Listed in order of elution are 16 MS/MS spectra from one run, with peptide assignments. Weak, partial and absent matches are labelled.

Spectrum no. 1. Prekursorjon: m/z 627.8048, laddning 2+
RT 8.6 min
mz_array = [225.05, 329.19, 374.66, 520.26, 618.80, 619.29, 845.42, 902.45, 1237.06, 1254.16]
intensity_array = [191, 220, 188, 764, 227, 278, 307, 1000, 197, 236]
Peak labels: 329.19 [y3], 520.26 [y9^2], 618.80 [precursor-18^2], 619.29 [precursor-17^2], 845.42 [y7], 902.45 [y8]
Best match: NTHGC[+57.0215]K[+72.0211]VGPGR, 40%

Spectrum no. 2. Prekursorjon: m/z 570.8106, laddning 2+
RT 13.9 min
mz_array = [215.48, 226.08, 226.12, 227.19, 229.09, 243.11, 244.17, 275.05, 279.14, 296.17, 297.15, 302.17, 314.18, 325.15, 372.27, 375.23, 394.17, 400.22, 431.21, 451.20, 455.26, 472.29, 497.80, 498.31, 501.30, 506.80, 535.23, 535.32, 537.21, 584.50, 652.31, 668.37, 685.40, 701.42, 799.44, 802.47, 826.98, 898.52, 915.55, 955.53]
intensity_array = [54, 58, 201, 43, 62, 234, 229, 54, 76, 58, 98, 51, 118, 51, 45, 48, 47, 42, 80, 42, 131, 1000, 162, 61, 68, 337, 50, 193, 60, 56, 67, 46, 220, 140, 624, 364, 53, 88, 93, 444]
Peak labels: 226.08 [b3-17], 229.09 [internal NN], 243.11 [b3], 325.15 [b4-17], 375.23 [y2], 400.22 [y6^2], 455.26 [y3-17], 472.29 [y3], 652.31 [b7-17], 668.37 [y5-17], 685.40 [y5], 799.44 [y6], 898.52 [y7], 955.53 [y8]
Best match: GQGVNNVPK[+72.0211]R, 90%
Bonds covered: 6 of 9
Source protein: Protein SPT2 homolog (SPTY2D1, Q68D10)
Protein positions: 13-22

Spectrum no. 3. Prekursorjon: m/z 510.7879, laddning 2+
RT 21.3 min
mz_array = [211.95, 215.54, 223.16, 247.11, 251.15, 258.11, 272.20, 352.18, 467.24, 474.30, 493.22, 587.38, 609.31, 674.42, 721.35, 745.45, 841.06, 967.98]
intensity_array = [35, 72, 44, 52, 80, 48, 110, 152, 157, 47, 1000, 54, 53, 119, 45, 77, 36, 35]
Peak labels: 258.11 [b3-18], 474.30 [y3], 587.38 [y4], 674.42 [y5], 745.45 [y6]
Best match: SSTASLVK[+72.0211]R, 85%
Bonds covered: 4 of 8
Source protein: WD repeat-containing protein 46 (WDR46, O15213)
Protein positions: 560-568

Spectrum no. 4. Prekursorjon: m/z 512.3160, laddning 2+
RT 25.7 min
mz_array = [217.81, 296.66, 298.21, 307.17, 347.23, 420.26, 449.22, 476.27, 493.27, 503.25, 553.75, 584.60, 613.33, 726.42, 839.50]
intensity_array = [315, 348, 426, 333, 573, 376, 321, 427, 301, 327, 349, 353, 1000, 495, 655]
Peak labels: 298.21 [b3], 307.17 [y4^2], 347.23 [y2], 420.26 [y6^2], 476.27 [y3], 613.33 [y4], 726.42 [y5], 839.50 [y6]
Best match: ALLIHEK[+72.0211]K, 45%; ALLIHEKK[+72.0211], 30%
The peaks do not settle the modification site.

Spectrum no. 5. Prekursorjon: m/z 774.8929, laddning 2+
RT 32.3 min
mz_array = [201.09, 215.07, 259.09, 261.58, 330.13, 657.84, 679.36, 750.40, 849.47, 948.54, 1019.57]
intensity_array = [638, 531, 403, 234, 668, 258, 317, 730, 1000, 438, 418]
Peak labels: 201.09 [b2], 259.09 [internal EE], 330.13 [b3], 679.36 [y6], 750.40 [y7], 849.47 [y8], 948.54 [y9], 1019.57 [y10]
Best match: AEEEAAVVAASSSK[+72.0211]K, 65%; AEEEAAVVAASSSKK[+72.0211], 5%
The peaks do not settle the modification site.

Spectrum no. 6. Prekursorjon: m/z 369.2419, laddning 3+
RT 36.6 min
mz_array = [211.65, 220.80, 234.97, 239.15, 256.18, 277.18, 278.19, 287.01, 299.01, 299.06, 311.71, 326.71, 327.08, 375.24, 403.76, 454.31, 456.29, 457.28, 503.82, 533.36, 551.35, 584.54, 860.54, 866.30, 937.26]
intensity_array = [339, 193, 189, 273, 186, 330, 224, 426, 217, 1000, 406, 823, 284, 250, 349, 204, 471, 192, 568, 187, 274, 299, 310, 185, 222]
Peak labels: 278.19 [b4^2], 326.71 [b5^2], 375.24 [b6^2], 403.76 [y7^2], 454.31 [y4], 456.29 [internal K[+72.0211]VR], 503.82 [y8^2], 551.35 [y5]
Best match: VK[+72.0211]VRPPPLK, 90%
Bonds covered: 5 of 8
Source protein: Protein capicua homolog (CIC, Q96RK0)
Protein positions: 2240-2248

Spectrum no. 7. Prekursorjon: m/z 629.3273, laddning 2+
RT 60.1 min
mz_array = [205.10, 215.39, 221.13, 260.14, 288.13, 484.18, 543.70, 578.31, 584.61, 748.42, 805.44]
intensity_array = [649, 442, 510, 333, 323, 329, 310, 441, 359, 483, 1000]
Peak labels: 205.10 [b2], 288.13 [b3-18], 578.31 [y5], 748.42 [y7], 805.44 [y8]
Best match: FGTFGGLGSK[+72.0211]SK, 35%

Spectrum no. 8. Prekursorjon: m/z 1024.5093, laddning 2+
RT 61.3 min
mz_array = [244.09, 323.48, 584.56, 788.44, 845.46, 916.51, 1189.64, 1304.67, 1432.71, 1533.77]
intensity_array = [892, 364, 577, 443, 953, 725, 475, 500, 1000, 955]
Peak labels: 244.09 [b2], 788.44 [y6], 845.46 [y7], 916.51 [y8], 1189.64 [y11], 1304.67 [y12], 1432.71 [y14], 1533.77 [y15]
Best match: NEAK[+72.0211]TGADTTAAGPLFQQR, 40%

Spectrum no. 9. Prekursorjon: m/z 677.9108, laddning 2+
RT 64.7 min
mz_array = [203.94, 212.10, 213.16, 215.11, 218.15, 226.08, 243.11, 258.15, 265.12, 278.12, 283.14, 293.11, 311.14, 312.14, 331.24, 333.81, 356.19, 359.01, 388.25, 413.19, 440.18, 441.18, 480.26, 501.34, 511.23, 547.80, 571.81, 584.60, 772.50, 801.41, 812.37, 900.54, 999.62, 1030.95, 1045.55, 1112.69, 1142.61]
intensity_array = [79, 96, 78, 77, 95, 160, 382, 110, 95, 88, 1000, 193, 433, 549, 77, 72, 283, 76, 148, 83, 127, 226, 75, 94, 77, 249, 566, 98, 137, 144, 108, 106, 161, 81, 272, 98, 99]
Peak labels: 215.11 [a2], 226.08 [b2-17], 243.11 [b2], 258.15 [y2-17], 356.19 [b3], 388.25 [y3], 501.34 [y4], 772.50 [y6], 900.54 [y7], 999.62 [y8], 1112.69 [y9]
Best match: NQLVQK[+72.0211]AILQK, 90%
Bonds covered: 6 of 10
Source protein: PR domain zinc finger protein 2 (PRDM2, Q13029)
Protein positions: 1426-1436

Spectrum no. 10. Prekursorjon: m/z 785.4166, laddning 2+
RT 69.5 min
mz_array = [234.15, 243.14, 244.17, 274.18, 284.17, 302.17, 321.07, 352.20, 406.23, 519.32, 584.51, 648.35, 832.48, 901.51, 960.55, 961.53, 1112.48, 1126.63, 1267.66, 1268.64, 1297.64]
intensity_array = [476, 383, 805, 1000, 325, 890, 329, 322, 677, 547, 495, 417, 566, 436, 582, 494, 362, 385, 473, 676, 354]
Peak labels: 234.15 [y2], 243.14 [internal EI], 274.18 [a2], 284.17 [b2-18], 302.17 [b2], 406.23 [y4], 519.32 [y5], 648.35 [y6], 832.48 [y8], 960.55 [y10], 1267.66 [y13]
Best match: K[+72.0211]TGSYGALAEITASK at M+1, 90%
Bonds covered: 7 of 14
Source protein: Protein phosphatase 1 regulatory subunit 12A (PPP1R12A, O14974)
Protein positions: 442-456

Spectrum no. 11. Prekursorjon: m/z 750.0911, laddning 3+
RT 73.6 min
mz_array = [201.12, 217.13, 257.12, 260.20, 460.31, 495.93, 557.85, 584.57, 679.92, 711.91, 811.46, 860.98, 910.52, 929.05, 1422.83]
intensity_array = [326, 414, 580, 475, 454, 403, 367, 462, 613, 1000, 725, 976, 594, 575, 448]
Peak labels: 201.12 [internal TV], 257.12 [internal QQ], 260.20 [y2], 460.31 [y3], 679.92 [y11-64^2], 711.91 [y11^2], 811.46 [y13^2], 860.98 [y14^2], 910.52 [y15^2], 1422.83 [y11]
Best match: AAGQTVVAQPVHM[+15.9949]QQLLK[+72.0211]LK, 40%

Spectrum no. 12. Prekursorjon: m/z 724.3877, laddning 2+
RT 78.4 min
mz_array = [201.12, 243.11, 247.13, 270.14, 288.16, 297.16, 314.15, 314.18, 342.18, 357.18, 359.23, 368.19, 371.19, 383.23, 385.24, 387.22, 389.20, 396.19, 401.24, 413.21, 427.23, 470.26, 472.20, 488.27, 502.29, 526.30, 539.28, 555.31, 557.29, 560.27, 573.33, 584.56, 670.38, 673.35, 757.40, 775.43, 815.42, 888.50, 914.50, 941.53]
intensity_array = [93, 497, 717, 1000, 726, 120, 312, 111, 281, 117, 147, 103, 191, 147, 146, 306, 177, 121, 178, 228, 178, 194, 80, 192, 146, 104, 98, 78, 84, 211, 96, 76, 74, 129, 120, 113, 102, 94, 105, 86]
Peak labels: 201.12 [internal SL], 243.11 [internal GGQ], 247.13 [y2], 270.14 [b3-18], 288.16 [b3], 314.15 [internal AGGQ], 342.18 [internal GGQV], 357.18 [y3-18], 359.23 [a4], 371.19 [internal TSK[+72.0211]-18], 383.23 [internal SK[+72.0211]L-18], 387.22 [b4], 389.20 [internal TSK[+72.0211]], 401.24 [internal SK[+72.0211]L], 470.26 [b5-18], 472.20 [y5-17], 488.27 [b5], 502.29 [internal TSK[+72.0211]L], 557.29 [b6-18], 560.27 [y6], 673.35 [y7], 757.40 [b7-18], 775.43 [b7], 888.50 [b8], 941.53 [b9-18]
Best match: SSLVTSK[+72.0211]LAGGQVE, 40%

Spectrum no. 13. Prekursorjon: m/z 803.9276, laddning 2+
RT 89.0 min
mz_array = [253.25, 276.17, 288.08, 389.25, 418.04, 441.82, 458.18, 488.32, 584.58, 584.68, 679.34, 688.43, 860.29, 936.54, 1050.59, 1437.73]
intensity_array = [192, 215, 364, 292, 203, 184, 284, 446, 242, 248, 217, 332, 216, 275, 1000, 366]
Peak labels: 276.17 [y2], 389.25 [y3], 458.18 [b5], 488.32 [y4], 688.43 [y5], 936.54 [y7], 1050.59 [y8]
Best match: AVDDGVNTFK[+72.0211]VLTR, 75%

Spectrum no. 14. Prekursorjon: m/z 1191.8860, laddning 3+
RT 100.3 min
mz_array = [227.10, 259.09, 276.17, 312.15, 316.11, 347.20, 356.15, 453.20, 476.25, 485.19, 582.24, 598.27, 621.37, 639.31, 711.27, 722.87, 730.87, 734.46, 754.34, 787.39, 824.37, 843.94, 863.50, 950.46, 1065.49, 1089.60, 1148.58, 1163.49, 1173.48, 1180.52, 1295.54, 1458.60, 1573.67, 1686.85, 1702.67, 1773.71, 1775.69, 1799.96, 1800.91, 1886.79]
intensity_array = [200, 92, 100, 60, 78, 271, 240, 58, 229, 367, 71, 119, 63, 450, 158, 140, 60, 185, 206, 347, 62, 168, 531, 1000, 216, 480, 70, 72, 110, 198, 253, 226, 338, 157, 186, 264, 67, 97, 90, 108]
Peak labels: 227.10 [internal EP], 259.09 [internal EE], 276.17 [y2], 312.15 [internal DPV], 316.11 [internal AED], 347.20 [y3], 356.15 [internal EPE], 453.20 [internal EPEP], 476.25 [y4], 485.19 [internal EPEE], 582.24 [y10-17^2], 598.27 [internal PEEEI], 621.37 [b5], 639.31 [y5], 722.87 [b12^2], 734.46 [b6], 754.34 [y6], 787.39 [b13^2], 843.94 [b14^2], 863.50 [b7], 950.46 [y8], 1065.49 [y9], 1089.60 [b9], 1163.49 [y10-17], 1180.52 [y10], 1295.54 [y11], 1458.60 [y12], 1686.85 [b14], 1702.67 [y14], 1773.71 [y15], 1799.96 [b15], 1886.79 [y16]
Best match: GILK[+72.0211]HLEPEPEEEIIAEDYDDDPVDYEATR at M+1, 90%
Bonds covered: 19 of 29
Source protein: Polyglutamine-binding protein 1 (PQBP1, O60828)
Protein positions: 15-44

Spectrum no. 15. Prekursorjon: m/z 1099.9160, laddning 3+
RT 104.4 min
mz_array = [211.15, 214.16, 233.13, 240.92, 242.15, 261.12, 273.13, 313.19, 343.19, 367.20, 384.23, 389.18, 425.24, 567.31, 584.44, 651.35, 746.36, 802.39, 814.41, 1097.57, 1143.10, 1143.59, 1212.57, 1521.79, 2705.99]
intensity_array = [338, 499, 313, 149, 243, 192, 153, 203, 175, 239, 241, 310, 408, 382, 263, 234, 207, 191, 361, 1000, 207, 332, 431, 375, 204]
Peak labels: 211.15 [internal IP], 214.16 [a2], 242.15 [b2], 313.19 [b3], 367.20 [b4-17], 384.23 [b4], 425.24 [internal PLVD], 567.31 [b5-17], 651.35 [y6], 814.41 [y7], 1097.57 [y10], 1143.10 [y21^2], 1212.57 [y11], 1521.79 [y14]
Best match: QIAAK[+72.0211]IDSIPHLNNSTPLVDPSVYGYGVQK at M+1, 40%

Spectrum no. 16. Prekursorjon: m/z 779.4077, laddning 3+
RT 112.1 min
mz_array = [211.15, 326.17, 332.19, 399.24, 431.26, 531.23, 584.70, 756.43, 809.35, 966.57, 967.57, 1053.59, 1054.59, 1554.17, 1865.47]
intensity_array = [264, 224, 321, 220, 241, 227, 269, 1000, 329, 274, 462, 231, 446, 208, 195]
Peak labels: 211.15 [internal PL], 326.17 [internal LPD], 332.19 [y3], 431.26 [y4], 531.23 [b4], 756.43 [y7], 966.57 [y9], 967.57 [y9 M+1], 1053.59 [y10], 1054.59 [y10 M+1]
Best match: NTDK[+72.0211]NYLNFVSPLPDIVGQK at M+2, 40%

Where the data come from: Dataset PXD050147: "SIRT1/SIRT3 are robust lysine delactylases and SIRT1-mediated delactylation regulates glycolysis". Taxonomy: Homo sapiens. Recorded for this sample: strain: HepG2; material: cells; health: hepatoblastoma; genotype: SIRT1 knockout; extract: lysine lactylation peptide enrichment (pan anti-Kla). Protein cleavage by trypsin. Instrument used: Q Exactive HF. Fragmentation used: HCD.